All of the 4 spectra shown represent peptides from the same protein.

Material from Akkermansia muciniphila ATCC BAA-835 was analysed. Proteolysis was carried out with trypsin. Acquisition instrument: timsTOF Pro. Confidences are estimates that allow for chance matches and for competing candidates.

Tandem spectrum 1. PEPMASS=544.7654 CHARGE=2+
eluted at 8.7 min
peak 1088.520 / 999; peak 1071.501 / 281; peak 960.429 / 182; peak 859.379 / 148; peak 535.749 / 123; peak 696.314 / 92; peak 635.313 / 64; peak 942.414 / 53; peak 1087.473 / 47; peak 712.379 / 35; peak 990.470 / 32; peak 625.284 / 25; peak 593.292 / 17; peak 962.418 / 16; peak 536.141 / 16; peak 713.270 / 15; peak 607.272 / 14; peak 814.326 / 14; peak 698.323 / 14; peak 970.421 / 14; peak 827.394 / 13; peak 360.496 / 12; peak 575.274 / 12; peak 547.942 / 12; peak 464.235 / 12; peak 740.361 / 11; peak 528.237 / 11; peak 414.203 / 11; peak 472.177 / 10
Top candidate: KTYAEFSDK
Estimated probability: 0.99
Other contenders: none close
Ion assignments: 414.203 -> b7++, 575.274 -> b5-H2O, 593.292 -> b5, 607.272 -> y5-H2O, 625.284 -> y5, 696.314 -> y6, 740.361 -> b6, 827.394 -> b7, 859.379 -> y7, 942.414 -> b8, 960.429 -> y8, 1088.520 -> p

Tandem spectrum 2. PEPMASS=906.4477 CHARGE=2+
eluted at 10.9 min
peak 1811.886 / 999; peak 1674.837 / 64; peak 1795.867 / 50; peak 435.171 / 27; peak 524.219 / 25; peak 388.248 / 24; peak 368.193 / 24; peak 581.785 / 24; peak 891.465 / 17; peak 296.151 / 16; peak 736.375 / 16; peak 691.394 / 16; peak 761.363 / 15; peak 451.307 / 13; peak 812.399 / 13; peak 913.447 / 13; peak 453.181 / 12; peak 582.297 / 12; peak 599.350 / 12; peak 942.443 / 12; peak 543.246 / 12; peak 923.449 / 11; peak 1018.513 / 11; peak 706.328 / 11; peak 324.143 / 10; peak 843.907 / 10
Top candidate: HWEATVAQKEEDLQK
Estimated probability: 0.99
Other contenders: none close
Ion assignments: 296.151 -> a2, 324.143 -> b2, 388.248 -> y3, 435.171 -> b3-H2O, 453.181 -> b3, 524.219 -> b4, 581.785 -> b10-H2O++, 706.328 -> b6-H2O, 736.375 -> y13-NH3++, 761.363 -> y6, 923.449 -> b8, 1674.837 -> y14, 1811.886 -> p

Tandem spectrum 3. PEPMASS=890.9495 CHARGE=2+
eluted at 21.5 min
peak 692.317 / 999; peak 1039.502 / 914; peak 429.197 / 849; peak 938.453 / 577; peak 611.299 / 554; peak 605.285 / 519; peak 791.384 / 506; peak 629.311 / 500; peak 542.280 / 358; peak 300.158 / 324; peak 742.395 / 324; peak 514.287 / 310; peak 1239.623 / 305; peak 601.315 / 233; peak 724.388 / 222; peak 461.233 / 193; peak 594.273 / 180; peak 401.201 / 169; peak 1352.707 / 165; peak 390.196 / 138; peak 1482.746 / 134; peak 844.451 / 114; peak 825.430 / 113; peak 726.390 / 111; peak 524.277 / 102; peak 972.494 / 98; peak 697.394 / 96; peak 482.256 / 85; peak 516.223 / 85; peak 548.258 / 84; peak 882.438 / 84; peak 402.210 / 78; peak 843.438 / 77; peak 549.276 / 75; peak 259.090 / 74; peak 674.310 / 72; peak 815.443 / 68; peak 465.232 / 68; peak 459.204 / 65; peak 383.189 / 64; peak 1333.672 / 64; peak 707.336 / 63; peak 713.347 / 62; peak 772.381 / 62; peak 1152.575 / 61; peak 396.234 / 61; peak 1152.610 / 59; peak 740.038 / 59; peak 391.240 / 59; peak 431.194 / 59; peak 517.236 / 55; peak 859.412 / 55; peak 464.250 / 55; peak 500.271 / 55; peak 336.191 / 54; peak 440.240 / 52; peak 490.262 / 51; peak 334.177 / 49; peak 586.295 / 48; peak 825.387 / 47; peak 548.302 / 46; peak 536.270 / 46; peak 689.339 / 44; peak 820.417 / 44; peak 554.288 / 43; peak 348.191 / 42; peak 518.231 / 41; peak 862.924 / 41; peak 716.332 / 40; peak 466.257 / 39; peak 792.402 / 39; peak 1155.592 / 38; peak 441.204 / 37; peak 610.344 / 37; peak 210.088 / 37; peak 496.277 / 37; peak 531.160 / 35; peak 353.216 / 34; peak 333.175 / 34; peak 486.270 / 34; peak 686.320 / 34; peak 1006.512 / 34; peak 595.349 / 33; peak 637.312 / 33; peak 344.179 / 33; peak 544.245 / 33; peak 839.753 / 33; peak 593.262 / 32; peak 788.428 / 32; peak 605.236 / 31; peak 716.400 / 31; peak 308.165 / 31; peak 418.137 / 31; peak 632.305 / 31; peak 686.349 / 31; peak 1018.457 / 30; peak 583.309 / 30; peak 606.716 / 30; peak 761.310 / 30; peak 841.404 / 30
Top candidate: GLEEISLTFVSGSAGEGK
Estimated probability: 0.99
Other contenders: none close
Ion assignments: 259.090 -> internal-EE, 300.158 -> b3, 333.175 -> y3, 334.177 -> internal-FVS, 348.191 -> internal-TFV, 390.196 -> y4, 401.201 -> a4, 429.197 -> b4, 459.204 -> internal-EEIS, 461.233 -> y5, 514.287 -> a5, 542.280 -> b5, 548.258 -> y6, 601.315 -> a6, 605.285 -> y7, 611.299 -> b6-H2O, 629.311 -> b6, 674.310 -> y8-H2O, 692.317 -> y8, 724.388 -> b7-H2O, 742.395 -> b7, 791.384 -> y9, 815.443 -> a8, 825.430 -> b8-H2O, 843.438 -> b8, 882.438 -> p-NH3++, 938.453 -> y10, 972.494 -> b9-H2O, 1039.502 -> y11, 1152.575 -> y12, 1239.623 -> y13, 1352.707 -> y14

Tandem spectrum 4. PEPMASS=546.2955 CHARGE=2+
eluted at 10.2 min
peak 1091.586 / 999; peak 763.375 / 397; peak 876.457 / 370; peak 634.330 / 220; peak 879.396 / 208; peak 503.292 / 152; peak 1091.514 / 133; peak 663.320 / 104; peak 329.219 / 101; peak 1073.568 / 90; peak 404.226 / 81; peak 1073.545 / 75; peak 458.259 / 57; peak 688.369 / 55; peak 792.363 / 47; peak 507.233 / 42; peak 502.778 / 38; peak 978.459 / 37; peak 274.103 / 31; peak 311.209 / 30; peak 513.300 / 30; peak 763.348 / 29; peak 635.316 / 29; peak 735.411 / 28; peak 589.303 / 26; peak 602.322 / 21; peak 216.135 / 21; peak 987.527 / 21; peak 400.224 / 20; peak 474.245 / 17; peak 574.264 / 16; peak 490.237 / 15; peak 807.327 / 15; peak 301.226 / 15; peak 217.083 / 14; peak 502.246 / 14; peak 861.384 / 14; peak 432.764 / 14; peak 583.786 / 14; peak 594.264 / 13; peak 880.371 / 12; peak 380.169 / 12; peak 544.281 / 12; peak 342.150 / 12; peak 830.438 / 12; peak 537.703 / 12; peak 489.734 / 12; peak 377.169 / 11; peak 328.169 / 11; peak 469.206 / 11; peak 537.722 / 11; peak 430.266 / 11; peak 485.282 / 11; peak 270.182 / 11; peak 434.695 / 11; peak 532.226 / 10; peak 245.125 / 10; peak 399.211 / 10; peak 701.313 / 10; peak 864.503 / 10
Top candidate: SKLEMVAASR
Estimated probability: 0.99
Other contenders: none close
Ion assignments: 216.135 -> b2, 245.125 -> y2-NH3, 301.226 -> a3, 311.209 -> b3-H2O, 329.219 -> b3, 404.226 -> y4, 430.266 -> a4, 458.259 -> b4, 485.282 -> y5-H2O, 502.778 -> y9++, 503.292 -> y5, 589.303 -> b5, 634.330 -> y6, 688.369 -> b6, 763.375 -> y7, 830.438 -> b8, 876.457 -> y8, 987.527 -> y9-NH3, 1091.586 -> p
Probably co-isolated: IVSEGVNSMR, charge 2, m/z 546.28; its peaks: 507.233 -> y4, 663.320 -> y6, 792.363 -> y7, 879.396 -> y8, 978.459 -> y9

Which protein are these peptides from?
Capsular exopolysaccharide family (Amuc_1413, B2UKW3).

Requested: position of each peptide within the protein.
KTYAEFSDK (283-291), SKLEMVAASR (337-346), HWEATVAQKEEDLQK (348-362), GLEEISLTFVSGSAGEGK (502-519).

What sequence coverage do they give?
52 of 735 residues (7%).